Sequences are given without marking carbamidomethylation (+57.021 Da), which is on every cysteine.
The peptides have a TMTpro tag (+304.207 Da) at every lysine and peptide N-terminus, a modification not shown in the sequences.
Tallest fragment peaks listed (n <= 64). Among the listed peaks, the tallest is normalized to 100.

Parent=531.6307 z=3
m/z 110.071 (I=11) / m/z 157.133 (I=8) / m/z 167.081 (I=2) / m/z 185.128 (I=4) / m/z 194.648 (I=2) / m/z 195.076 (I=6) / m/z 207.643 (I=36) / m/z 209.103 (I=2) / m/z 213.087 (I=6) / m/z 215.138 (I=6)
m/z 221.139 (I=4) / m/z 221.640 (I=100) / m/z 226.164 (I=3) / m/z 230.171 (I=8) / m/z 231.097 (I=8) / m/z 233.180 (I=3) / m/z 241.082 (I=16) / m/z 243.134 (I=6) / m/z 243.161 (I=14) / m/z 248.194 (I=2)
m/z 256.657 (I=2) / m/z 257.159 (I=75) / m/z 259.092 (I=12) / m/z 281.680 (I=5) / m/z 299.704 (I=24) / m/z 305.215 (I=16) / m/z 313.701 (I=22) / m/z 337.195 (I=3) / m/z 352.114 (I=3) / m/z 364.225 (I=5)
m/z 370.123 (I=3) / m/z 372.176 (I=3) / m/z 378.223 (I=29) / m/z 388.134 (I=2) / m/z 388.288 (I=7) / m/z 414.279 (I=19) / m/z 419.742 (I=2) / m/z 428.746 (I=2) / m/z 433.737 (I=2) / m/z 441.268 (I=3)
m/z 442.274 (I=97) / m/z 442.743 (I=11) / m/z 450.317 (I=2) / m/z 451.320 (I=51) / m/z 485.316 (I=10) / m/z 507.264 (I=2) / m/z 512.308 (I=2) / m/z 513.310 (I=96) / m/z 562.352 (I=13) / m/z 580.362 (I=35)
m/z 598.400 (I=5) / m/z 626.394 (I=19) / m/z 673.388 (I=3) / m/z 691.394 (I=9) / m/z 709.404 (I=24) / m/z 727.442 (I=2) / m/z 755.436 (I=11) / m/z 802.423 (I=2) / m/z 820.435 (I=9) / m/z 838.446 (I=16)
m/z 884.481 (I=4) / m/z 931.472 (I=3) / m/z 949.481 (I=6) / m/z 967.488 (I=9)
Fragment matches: b1++ (221.640) | b1 (442.274) | b2 (513.310) | b2++ (257.159) | y1 (451.320) | y2 (580.362) | b4++ (378.223) | y3 (709.404) | b3++ (313.701) | b3 (626.394) | a1 (414.279) | int. EE-H2O (241.082) | y4 (838.446) | cleaved tag (305.215) | y2-H2O (562.352) | int. EE (259.092) | b4 (755.436) | imm. H (110.071) | b5++ (442.743) | a2 (485.316) | y3-H2O (691.394) | y5 (967.488) | y4-H2O (820.435) | int. AL-CO (157.133) | int. EE-CO (231.097) | int. LE (243.134) | int. LE-CO (215.138) | y5-H2O (949.481) | y2-H2O++ (281.680) | a3 (598.400) | b5 (884.481) | int. AL (185.128) | y1++ (226.164) | int. EEE-H2O (370.123) | int. LEE (372.176) | b5-H2O++ (433.737) | int. EEE (388.134) | a4 (727.442) | b6++ (507.264)
Top hit: HALEEEEK (0.99)
Molecular formula: C57[13C]14H115N13[15N]4O23; Protein: DNA polymerase epsilon catalytic subunit A (POLE, Q07864); Position in protein: 580-587; Organism: Homo sapiens; Measured neutral mass: 1591.870 Da

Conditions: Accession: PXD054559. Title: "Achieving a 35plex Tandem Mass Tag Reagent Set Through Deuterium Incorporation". The origin of the sample is Homo sapiens. Sample details: material: cells. Digestion: trypsin. Which fragmentation method? HCD.